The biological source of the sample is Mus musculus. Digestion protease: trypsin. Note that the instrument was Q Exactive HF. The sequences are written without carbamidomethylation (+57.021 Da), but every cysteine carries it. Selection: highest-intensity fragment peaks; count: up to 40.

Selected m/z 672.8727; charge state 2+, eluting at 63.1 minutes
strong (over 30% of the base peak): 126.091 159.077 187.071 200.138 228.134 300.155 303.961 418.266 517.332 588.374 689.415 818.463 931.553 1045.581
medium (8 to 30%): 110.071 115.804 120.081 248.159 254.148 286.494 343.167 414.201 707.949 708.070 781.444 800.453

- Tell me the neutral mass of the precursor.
  1343.731 Da, calculated as (m/z − 1.00728) × 2.

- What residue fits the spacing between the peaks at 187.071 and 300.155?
  Spacing 113.084 -> leucine or isoleucine (L/I), residue mass 113.084.

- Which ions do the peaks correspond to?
  126.091 (K(ac)-NH3 immonium); 159.077 (a2); 187.071 (b2); 200.138 (internal LN-CO); 228.134 (internal LN); 248.159 (y2); 300.155 (b3); 414.201 (b4); 418.266 (y3); 517.332 (y4); 588.374 (y5); 689.415 (y6); 800.453 (y7-H2O); 818.463 (y7); 931.553 (y8); 1045.581 (y9)

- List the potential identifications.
  DALNIETAVK(ac)TK 98%

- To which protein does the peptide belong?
  Annexin A2 (Anxa2, P07356), residues 38 to 49.

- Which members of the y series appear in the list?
  y2, y3, y4, y5, y6, y7, y8 and y9.

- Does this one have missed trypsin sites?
  Missed cleavages: none.